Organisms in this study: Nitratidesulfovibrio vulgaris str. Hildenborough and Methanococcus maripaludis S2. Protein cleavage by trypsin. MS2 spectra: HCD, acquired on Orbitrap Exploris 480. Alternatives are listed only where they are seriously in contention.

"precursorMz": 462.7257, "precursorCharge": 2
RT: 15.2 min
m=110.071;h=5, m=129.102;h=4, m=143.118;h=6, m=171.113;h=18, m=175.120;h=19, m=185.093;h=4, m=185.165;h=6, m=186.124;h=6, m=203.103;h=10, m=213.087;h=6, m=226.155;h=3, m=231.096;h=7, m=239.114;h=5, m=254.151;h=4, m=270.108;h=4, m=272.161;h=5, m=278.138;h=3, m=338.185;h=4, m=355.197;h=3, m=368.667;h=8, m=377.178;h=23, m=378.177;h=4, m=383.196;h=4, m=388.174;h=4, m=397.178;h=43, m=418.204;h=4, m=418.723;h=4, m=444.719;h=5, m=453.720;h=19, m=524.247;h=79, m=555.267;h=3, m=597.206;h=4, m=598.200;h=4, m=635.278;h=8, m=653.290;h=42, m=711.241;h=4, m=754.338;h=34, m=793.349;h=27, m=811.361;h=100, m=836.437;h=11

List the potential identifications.
LGTEFSDR (firm)

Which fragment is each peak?
143.118 [a2], 171.113 [b2], 175.120 [y1], 203.103 [internal TE-28], 213.087 [internal TE-18], 231.096 [internal TE], 254.151 [b3-18], 272.161 [b3], 368.667 [y6-18^2], 377.178 [y3], 383.196 [b4-18], 397.178 [y7-18^2], 453.720 [prec-18^2], 524.247 [y4], 635.278 [y5-18], 653.290 [y5], 754.338 [y6], 793.349 [y7-18], 811.361 [y7]

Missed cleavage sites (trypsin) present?
Missed sites: 0.